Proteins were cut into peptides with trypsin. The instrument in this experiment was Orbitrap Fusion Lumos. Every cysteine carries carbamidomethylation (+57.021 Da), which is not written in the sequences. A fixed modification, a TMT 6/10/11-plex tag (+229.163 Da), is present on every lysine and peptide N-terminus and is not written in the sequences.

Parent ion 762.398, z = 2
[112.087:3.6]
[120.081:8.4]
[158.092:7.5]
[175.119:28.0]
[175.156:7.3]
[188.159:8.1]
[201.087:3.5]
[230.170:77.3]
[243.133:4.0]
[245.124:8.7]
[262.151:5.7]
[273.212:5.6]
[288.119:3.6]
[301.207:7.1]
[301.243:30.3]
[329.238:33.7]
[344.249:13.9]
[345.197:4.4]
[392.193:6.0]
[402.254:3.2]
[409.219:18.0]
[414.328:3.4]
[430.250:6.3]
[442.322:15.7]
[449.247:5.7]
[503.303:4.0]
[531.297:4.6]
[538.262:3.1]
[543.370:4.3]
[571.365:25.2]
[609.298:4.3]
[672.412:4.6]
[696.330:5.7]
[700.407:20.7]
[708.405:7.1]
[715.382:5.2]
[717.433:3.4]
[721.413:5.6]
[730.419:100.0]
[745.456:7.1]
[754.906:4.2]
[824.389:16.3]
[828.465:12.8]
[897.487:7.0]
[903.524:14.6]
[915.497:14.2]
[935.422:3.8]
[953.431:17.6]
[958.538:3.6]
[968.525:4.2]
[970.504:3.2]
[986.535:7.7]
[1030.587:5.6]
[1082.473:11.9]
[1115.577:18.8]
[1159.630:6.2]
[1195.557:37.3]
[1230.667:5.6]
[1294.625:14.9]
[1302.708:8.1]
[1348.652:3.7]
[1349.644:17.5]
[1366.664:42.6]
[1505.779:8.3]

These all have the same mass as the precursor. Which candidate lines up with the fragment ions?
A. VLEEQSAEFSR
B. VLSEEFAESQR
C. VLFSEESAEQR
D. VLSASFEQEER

Best fit: A
b and y ions matched in the spectrum: 18 for A, 5 for B, 6 for C and 5 for D.

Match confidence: very high, 99%
Peak identities: y1 175.119 | y2 262.151 | y3 409.219 | y4 538.262 | y5 609.298 | y6 696.330 | y7 824.389 | y8 953.431 | y9 1082.473 | y10 1195.557 | b1 329.238 | b2 442.322 | b3 571.365 | b4 700.407 | b5 828.465 | b6 915.497 | b7 986.535 | b8 1115.577 | y1-NH3 158.092 | y2-NH3 245.124 | y3-NH3 392.193 | y8-H2O 935.422 | b6-H2O 897.487 | b7-H2O 968.525 | a1 301.243 | a2 414.328 | a3 543.370 | a4 672.412 | a7 958.538 | internal AE 201.087 | internal LE 243.133 | internal SAE 288.119 | R-NH3 immonium 112.087 | F immonium 120.081 | whole tag 230.170